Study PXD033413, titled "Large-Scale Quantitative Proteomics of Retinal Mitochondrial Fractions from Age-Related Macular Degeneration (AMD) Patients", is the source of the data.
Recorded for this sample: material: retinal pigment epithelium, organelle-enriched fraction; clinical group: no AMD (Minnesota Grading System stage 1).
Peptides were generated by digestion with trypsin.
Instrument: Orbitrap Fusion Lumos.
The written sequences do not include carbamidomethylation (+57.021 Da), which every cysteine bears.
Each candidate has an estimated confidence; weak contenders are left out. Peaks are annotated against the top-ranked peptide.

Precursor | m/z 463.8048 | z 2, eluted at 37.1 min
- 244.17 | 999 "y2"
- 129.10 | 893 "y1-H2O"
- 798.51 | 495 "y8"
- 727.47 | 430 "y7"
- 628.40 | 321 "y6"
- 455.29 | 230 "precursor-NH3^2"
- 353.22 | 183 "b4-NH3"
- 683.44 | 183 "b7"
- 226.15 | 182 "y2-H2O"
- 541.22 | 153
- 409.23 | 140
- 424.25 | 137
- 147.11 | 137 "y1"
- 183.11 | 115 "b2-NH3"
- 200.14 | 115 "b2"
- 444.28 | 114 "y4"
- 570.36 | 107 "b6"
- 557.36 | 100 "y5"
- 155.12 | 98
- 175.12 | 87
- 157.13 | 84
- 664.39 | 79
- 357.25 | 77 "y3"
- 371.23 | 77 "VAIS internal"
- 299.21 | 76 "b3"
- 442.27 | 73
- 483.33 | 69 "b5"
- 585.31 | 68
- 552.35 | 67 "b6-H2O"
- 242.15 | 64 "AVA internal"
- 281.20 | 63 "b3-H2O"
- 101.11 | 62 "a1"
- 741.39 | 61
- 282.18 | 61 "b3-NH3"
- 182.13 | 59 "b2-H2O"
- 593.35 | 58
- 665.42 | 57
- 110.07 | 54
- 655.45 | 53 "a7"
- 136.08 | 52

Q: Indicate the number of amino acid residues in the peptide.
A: Peptide length = 9 residues.

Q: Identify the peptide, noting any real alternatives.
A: KAVAISLPK
Estimated confidence: 99%